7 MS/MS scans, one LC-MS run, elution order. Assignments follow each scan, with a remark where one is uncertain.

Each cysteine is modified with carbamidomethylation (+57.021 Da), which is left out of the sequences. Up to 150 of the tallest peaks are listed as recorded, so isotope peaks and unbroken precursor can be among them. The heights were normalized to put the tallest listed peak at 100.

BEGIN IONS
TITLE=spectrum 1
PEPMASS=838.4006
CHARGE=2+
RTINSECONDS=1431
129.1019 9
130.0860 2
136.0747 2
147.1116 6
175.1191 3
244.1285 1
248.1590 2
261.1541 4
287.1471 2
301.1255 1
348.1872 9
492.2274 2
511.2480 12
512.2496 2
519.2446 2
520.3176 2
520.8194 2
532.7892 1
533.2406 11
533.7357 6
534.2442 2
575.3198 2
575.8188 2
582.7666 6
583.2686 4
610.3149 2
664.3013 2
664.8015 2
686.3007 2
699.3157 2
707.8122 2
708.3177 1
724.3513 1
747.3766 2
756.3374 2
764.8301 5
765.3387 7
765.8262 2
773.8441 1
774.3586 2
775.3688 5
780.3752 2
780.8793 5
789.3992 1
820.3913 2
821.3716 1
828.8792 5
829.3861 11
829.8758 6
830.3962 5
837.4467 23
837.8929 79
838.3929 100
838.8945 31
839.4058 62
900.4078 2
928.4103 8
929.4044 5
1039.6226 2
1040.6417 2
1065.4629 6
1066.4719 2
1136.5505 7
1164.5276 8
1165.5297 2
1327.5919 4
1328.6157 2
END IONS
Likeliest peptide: DRTQYTYHVYSNK with an M+1 precursor
Reliability: almost certain, 99%
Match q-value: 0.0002
Ion assignments: y1-H2O at 129.1019 | y1-NH3 at 130.0860 | Y immonium at 136.0747 | y1 at 147.1116 | y2-NH3 at 244.1285 | y2 at 261.1541 | YH internal at 301.1255 | y3 at 348.1872 | y4 at 511.2480 | y4 13C at 512.2496 | b8++ at 533.2406 | b9++ at 582.7666 | b9++ 13C at 583.2686 | y5 at 610.3149 | b5 at 664.3013 | b11-NH3++ at 699.3157 | b11++ at 707.8122 | b11++ 13C at 708.3177 | y6 at 747.3766 | b12-NH3++ at 756.3374 | b12++ at 764.8301 | b6 at 765.3387 | y12++ at 780.3752 | y12++ 13C at 780.8793 | parent-H2O++ at 828.8792 | parent-NH3++ at 829.3861 | parent++ at 837.8929 | parent++ 13C at 838.3929 | parent++ 13C2 at 838.8945 | a7 at 900.4078 | b7 at 928.4103 | b8 at 1065.4629 | b8 13C at 1066.4719 | b9 at 1164.5276 | b9 13C at 1165.5297 | b10 at 1327.5919

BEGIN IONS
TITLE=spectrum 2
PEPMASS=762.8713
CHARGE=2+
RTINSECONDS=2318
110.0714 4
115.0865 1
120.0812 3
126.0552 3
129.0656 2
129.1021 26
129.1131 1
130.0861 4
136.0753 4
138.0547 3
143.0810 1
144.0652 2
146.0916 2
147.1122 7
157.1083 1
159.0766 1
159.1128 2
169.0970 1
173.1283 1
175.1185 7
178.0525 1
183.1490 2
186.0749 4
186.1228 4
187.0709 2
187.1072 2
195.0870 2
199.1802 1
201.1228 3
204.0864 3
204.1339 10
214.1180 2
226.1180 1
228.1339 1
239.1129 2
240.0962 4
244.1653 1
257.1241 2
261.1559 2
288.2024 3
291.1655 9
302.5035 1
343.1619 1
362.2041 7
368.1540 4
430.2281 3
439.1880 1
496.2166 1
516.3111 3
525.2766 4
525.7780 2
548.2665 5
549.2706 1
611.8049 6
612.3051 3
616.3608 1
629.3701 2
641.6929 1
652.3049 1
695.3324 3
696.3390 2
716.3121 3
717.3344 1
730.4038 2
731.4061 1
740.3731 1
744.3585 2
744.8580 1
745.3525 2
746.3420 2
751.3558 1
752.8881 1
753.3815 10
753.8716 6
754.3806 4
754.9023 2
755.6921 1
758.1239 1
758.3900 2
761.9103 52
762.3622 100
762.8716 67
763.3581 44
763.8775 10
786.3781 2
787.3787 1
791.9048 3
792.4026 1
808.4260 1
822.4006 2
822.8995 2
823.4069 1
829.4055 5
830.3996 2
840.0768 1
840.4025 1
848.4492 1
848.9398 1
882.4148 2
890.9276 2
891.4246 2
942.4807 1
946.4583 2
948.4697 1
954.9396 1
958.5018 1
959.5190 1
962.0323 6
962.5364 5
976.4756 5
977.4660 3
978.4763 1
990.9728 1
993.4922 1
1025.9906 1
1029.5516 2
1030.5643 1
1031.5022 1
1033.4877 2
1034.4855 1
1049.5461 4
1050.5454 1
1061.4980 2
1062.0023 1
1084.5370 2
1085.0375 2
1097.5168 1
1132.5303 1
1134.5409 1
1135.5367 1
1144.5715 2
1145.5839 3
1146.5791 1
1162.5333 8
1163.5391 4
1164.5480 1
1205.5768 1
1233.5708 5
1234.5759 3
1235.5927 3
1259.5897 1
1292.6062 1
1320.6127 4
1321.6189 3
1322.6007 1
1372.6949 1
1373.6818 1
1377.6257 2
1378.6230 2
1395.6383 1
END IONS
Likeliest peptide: SVDREELFGEASGK with an M+1 precursor
Reliability: almost certain, 99%
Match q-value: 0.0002
Ion assignments: F immonium at 120.0812 | y1-H2O at 129.1021 | R immonium at 129.1131 | y1-NH3 at 130.0861 | y1 at 147.1122 | a2 at 159.1128 | b2-H2O at 169.0970 | y2-H2O at 186.1228 | b2 at 187.1072 | y2 at 204.1339 | y3 at 291.1655 | y4 at 362.2041 | y6 at 548.2665 | y6 13C at 549.2706 | y11++ at 611.8049 | y11++ 13C at 612.3051 | y7 at 695.3324 | y7 13C at 696.3390 | b6 at 716.3121 | b7 at 829.4055 | a8 at 948.4697 | b8 at 976.4756 | b9 at 1033.4877 | b9 13C at 1034.4855 | a10 at 1134.5409 | a10 13C at 1135.5367 | b10 at 1162.5333 | b10 13C at 1163.5391 | b10 13C2 at 1164.5480 | y11-NH3 at 1205.5768 | b11 at 1233.5708 | b11 13C at 1234.5759 | a12 at 1292.6062 | b12 at 1320.6127 | b12 13C at 1321.6189 | b13 at 1377.6257 | b13 13C at 1378.6230

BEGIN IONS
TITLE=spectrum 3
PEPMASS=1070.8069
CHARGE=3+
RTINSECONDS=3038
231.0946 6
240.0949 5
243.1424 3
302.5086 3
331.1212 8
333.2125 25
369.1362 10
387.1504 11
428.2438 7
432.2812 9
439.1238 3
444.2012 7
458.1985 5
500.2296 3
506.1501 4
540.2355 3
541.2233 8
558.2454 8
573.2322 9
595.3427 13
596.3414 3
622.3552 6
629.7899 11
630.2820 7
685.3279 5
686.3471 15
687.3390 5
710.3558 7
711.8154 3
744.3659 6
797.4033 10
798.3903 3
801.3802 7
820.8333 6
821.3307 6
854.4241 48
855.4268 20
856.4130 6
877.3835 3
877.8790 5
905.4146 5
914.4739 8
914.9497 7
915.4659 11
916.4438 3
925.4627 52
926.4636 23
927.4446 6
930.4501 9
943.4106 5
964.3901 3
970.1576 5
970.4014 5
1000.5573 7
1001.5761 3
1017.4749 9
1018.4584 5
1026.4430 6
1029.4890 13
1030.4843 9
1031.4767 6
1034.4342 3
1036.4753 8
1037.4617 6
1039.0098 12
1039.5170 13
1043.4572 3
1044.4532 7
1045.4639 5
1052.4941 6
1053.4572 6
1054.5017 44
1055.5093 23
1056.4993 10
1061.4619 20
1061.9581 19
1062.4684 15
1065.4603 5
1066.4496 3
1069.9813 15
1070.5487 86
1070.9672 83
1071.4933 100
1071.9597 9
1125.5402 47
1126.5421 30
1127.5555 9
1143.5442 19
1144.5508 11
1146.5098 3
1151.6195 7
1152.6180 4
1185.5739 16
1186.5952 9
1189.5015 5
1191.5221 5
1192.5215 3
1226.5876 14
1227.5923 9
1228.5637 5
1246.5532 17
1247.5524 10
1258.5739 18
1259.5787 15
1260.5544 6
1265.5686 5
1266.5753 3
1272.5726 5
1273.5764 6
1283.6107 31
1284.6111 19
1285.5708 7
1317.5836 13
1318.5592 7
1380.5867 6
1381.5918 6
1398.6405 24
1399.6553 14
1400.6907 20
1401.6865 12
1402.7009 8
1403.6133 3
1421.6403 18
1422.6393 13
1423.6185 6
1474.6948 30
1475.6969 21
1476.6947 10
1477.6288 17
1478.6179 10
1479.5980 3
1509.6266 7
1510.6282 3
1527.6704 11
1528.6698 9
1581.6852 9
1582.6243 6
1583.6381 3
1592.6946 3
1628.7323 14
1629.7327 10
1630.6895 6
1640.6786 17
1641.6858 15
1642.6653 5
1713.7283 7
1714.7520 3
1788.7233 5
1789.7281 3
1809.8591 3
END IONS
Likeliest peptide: TGGDLNKPCTVDYCTEDGTAEAGSDYVSVK with an M+1 precursor
Reliability: almost certain, 99%
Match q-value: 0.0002
Ion assignments: NK internal at 243.1424 | b4 at 331.1212 | y3 at 333.2125 | y4 at 432.2812 | NKPC internal at 500.2296 | b6-H2O at 540.2355 | b6-NH3 at 541.2233 | b6 at 558.2454 | PCTVD internal at 573.2322 | y5 at 595.3427 | y5 13C at 596.3414 | b12++ at 629.7899 | b7 at 686.3471 | y7 at 797.4033 | y8 at 854.4241 | y8 13C at 855.4268 | y9 at 925.4627 | y9 13C at 926.4636 | y10 at 1054.5017 | y10 13C at 1055.5093 | y11 at 1125.5402 | y11 13C at 1126.5421 | b11 at 1143.5442 | b11 13C at 1144.5508 | y12 at 1226.5876 | y12 13C at 1227.5923 | b12 at 1258.5739 | b12 13C at 1259.5787 | y13 at 1283.6107 | y13 13C at 1284.6111 | y24-H2O++ at 1317.5836 | y14 at 1398.6405 | y14 13C at 1399.6553 | b13-H2O at 1403.6133 | b13 at 1421.6403 | b13 13C at 1422.6393 | y15 at 1527.6704 | y15 13C at 1528.6698 | y16 at 1628.7323 | y16 13C at 1629.7327

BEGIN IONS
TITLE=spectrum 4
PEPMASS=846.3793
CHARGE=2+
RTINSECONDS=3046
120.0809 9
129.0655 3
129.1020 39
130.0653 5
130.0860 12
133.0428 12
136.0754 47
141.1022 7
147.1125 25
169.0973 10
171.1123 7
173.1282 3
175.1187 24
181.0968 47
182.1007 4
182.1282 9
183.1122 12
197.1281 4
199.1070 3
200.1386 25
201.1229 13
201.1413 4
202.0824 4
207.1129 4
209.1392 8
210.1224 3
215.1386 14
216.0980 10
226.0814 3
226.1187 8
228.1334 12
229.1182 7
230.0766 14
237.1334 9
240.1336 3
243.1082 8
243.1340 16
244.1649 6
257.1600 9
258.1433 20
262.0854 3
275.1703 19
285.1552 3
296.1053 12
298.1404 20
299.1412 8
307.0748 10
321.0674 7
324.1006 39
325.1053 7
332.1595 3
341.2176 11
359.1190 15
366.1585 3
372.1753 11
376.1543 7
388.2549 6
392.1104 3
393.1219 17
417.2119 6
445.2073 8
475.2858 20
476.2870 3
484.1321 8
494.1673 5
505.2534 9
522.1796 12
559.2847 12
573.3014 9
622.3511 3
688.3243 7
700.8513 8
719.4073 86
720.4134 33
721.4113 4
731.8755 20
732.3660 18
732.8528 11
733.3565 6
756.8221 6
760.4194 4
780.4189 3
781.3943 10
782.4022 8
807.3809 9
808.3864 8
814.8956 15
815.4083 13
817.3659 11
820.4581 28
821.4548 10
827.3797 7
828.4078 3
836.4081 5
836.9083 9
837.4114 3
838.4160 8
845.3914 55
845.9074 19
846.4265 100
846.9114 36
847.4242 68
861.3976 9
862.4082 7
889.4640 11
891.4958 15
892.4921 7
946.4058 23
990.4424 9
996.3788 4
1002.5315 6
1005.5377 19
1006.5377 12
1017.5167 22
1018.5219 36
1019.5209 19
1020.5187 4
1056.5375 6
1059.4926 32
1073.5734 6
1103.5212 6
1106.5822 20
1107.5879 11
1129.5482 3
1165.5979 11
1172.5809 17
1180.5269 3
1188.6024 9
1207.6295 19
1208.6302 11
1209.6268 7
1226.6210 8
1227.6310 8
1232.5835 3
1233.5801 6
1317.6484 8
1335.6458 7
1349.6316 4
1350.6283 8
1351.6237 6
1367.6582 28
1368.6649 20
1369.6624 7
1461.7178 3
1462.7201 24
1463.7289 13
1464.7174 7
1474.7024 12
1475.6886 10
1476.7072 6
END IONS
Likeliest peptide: YCCTTNATPFSLQK with an M+1 precursor
Reliability: almost certain, 99%
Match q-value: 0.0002
Ion assignments: F immonium at 120.0809 | y1-H2O at 129.1020 | y1-NH3 at 130.0860 | C(cam) immonium at 133.0428 | Y immonium at 136.0754 | y1 at 147.1125 | y2-H2O at 257.1600 | y2-NH3 at 258.1433 | y2 at 275.1703 | a2 at 296.1053 | b2 at 324.1006 | b2 13C at 325.1053 | PFS internal at 332.1595 | y3 at 388.2549 | ATPF internal at 417.2119 | y4 at 475.2858 | y4 13C at 476.2870 | b3 at 484.1321 | PFSLQ internal at 573.3014 | y5 at 622.3511 | y6 at 719.4073 | y6 13C at 720.4134 | y6 13C2 at 721.4113 | y7 at 820.4581 | y7 13C at 821.4548 | y8 at 891.4958 | y8 13C at 892.4921 | y9 at 1005.5377 | y9 13C at 1006.5377 | y10 at 1106.5822 | y10 13C at 1107.5879 | y11 at 1207.6295 | y11 13C at 1208.6302 | y11 13C2 at 1209.6268 | y12-NH3 at 1350.6283 | y12-NH3 13C at 1351.6237 | y12 at 1367.6582 | y12 13C at 1368.6649 | y12 13C2 at 1369.6624

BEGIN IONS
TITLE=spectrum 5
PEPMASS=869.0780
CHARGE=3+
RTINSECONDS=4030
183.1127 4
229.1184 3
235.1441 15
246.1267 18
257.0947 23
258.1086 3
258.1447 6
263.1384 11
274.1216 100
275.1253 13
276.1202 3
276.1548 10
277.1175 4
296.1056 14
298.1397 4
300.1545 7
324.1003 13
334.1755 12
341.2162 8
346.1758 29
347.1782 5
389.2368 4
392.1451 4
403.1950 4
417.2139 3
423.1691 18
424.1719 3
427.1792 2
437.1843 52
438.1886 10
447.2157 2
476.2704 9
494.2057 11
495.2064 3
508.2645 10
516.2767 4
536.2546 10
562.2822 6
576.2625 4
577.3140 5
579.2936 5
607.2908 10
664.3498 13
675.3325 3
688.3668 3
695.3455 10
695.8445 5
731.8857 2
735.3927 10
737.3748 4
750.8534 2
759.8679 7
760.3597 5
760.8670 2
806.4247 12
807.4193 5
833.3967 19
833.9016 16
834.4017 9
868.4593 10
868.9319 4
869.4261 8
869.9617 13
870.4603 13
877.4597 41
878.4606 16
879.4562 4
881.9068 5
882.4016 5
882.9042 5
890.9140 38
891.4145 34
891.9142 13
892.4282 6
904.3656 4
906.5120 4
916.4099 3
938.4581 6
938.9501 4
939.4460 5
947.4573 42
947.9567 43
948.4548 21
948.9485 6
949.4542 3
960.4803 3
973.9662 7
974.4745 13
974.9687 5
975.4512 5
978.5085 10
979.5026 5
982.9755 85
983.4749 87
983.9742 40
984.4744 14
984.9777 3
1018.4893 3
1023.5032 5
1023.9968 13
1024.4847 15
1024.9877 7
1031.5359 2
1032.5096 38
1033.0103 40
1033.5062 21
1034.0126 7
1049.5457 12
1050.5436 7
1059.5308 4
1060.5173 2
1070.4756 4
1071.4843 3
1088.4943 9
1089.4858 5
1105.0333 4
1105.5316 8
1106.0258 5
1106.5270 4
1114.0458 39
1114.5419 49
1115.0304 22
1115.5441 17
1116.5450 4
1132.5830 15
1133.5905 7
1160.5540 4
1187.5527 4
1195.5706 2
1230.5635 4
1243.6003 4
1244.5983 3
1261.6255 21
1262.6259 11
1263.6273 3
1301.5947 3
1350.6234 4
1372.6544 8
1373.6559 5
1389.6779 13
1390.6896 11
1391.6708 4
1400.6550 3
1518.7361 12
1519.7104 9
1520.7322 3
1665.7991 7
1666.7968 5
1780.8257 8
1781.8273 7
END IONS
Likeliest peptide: no reliable match

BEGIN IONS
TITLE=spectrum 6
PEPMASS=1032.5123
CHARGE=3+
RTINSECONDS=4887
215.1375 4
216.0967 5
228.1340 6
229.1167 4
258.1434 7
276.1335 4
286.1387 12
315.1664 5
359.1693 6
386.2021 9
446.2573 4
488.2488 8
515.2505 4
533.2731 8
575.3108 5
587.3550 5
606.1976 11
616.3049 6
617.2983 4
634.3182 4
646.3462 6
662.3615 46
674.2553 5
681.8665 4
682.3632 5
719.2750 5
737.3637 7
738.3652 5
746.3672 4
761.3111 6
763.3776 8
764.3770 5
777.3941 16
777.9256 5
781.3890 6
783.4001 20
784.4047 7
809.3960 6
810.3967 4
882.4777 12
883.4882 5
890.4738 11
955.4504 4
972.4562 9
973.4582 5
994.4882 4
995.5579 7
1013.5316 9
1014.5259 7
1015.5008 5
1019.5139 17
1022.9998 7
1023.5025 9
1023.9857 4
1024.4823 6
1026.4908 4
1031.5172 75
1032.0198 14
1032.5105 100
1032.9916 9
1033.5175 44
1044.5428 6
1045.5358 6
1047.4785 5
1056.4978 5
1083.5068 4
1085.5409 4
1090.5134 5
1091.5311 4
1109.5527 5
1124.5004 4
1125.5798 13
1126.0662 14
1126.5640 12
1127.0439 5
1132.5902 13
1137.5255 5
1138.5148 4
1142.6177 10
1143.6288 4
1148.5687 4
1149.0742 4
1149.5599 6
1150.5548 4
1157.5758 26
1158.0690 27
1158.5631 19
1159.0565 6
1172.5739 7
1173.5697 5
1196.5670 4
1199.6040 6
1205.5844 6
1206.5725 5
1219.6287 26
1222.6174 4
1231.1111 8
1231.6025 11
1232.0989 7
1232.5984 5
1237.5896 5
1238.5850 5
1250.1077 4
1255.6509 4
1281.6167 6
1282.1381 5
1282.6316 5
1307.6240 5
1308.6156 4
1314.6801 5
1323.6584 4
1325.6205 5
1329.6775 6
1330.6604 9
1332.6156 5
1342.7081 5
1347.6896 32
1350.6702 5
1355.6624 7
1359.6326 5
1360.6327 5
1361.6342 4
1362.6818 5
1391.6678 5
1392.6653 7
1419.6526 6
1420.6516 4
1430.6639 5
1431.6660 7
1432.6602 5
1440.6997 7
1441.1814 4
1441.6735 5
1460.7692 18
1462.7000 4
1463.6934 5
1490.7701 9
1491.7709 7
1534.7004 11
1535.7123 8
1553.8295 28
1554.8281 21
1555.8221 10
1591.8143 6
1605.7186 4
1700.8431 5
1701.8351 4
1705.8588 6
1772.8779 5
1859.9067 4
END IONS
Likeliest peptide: TGVQFTFPETQSAM(ox)PNSLFLVHAEIEGK with an M+1 precursor
Reliability: almost certain, 99%
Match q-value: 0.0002
Ion assignments: b3 at 258.1434 | y3-H2O at 315.1664 | b4 at 386.2021 | y4 at 446.2573 | b5 at 533.2731 | y5 at 575.3108 | b6-H2O at 616.3049 | b6-NH3 at 617.2983 | b6 at 634.3182 | y6 at 646.3462 | b7-H2O at 763.3776 | b7-H2O 13C at 764.3770 | b7 at 781.3890 | y7 at 783.4001 | y7 13C at 784.4047 | y8 at 882.4777 | y8 13C at 883.4882 | y9 at 995.5579 | parent-NH3+++ at 1026.4908 | y19++ at 1044.5428 | b10-H2O at 1090.5134 | y10-NH3 at 1125.5798 | y10 at 1142.6177 | y10 13C at 1143.6288 | y21-H2O++ at 1148.5687 | y21-H2O++ 13C at 1149.0742 | y21++ at 1157.5758 | y21++ 13C at 1158.0690 | y21++ 13C2 at 1158.5631 | y21++ 13C3 at 1159.0565 | y22-NH3++ at 1222.6174 | y22++ at 1231.1111 | y22++ 13C at 1231.6025 | y22++ 13C2 at 1232.0989 | y22++ 13C3 at 1232.5984 | y23++ at 1281.6167 | y14 at 1553.8295 | y14 13C at 1554.8281 | y14 13C2 at 1555.8221 | y15 at 1700.8431 | y15 13C at 1701.8351

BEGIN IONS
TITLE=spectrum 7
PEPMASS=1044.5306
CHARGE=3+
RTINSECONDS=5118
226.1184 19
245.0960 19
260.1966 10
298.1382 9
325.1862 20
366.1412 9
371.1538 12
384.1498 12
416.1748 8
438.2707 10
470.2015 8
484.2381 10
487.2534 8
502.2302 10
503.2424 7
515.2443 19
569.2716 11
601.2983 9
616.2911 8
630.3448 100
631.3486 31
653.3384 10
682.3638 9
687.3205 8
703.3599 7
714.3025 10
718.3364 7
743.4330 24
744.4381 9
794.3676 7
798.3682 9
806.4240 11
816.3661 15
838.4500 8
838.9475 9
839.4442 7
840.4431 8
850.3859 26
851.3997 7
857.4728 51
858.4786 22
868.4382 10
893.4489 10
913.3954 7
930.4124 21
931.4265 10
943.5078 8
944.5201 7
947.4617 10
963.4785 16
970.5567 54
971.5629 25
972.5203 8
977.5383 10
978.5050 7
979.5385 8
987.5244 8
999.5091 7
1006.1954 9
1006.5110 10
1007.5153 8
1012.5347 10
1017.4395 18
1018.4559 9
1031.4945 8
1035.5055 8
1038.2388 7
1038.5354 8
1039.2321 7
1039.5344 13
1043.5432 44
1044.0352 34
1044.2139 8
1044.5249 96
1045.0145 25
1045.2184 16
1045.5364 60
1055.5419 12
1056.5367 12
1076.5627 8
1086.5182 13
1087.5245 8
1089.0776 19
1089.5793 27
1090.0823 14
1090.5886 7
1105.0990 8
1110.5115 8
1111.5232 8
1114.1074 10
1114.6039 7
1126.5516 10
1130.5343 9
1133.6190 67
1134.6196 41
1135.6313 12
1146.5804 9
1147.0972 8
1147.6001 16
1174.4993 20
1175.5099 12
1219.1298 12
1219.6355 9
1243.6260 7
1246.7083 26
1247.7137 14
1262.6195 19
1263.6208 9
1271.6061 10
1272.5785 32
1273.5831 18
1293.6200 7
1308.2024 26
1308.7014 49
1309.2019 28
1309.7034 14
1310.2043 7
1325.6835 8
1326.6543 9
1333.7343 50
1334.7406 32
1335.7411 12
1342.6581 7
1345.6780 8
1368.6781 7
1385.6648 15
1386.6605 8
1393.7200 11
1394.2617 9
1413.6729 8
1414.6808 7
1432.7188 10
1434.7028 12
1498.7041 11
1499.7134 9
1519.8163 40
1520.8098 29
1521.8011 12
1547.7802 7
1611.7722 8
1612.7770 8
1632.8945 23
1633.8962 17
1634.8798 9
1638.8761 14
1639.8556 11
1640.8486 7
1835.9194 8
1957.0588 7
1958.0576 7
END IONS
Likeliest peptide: GDKDVTAENPM(ox)PQVLWSLYLNLPASDIK with an M+1 precursor
Reliability: almost certain, 98%
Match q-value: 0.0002
Ion assignments: PQ internal at 226.1184 | PM(ox) internal at 245.0960 | y2 at 260.1966 | PQV internal at 325.1862 | PASD internal at 371.1538 | b4 at 416.1748 | PQVL internal at 438.2707 | PASDI internal at 484.2381 | a5 at 487.2534 | b5 at 515.2443 | PM(ox)PQV internal at 569.2716 | b6 at 616.2911 | y6 at 630.3448 | y6 13C at 631.3486 | b7 at 687.3205 | y7 at 743.4330 | y7 13C at 744.4381 | b8-H2O at 798.3682 | b8 at 816.3661 | y8-NH3 at 840.4431 | y8 at 857.4728 | y8 13C at 858.4786 | b9-NH3 at 913.3954 | b9 at 930.4124 | y9 at 970.5567 | y9 13C at 971.5629 | parent-NH3+++ at 1038.5354 | b11-CH4SO at 1110.5115 | b11-CH4SO 13C at 1111.5232 | y10 at 1133.6190 | y10 13C at 1134.6196 | y10 13C2 at 1135.6313 | b11 at 1174.4993 | b11 13C at 1175.5099 | y11 at 1246.7083 | y11 13C at 1247.7137 | b24-NH3++ at 1326.6543 | y12 at 1333.7343 | y12 13C at 1334.7406 | y12 13C2 at 1335.7411 | b14 at 1498.7041 | b14 13C at 1499.7134 | y13 at 1519.8163 | y13 13C at 1520.8098 | y13 13C2 at 1521.8011 | b15 at 1611.7722 | b15 13C at 1612.7770 | y14 at 1632.8945 | y14 13C at 1633.8962 | y17 at 1957.0588 | y17 13C at 1958.0576

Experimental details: Organism of origin: Nasonia vitripennis. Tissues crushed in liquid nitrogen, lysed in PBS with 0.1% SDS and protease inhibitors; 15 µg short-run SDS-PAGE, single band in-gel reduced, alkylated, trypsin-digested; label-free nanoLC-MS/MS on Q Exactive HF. The protease here was trypsin. These spectra were measured on Q Exactive HF.